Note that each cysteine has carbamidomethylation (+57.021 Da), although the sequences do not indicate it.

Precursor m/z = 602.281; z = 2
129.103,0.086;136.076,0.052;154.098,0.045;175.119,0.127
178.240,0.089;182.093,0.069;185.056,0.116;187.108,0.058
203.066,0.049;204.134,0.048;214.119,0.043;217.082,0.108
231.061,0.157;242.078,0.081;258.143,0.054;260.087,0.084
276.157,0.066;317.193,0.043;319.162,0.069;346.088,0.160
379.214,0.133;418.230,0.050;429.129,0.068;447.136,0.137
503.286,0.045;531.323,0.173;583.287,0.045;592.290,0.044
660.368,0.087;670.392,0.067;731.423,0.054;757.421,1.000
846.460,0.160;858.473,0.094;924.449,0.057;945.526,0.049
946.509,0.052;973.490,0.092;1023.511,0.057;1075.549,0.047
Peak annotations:
  175.12 y1
  317.19 y3
  531.32 y5
  660.37 y6
  757.42 y7
  379.21 y7++
  858.47 y8
  973.49 y9
  231.06 b2
  346.09 b3
  447.14 b4
  429.13 b4-H2O
  203.07 a2
  217.08 internal DT
Assignment: N[Deamidated]DDTPETLAAR [secure]
Molecular formula: C48H78N14O22
Backbone bonds with an ion: 7 of 10
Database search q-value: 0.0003
Measured neutral mass: 1202.547 Da
Order not shown by the fragments: N1-D2, T7-L8

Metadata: Species of origin: Moorella thermoacetica ATCC 39073. Sample conditions: strain: ATCC 39073. Cleavage enzyme: trypsin. The spectra come from Orbitrap Fusion Lumos, and fragmentation was by HCD.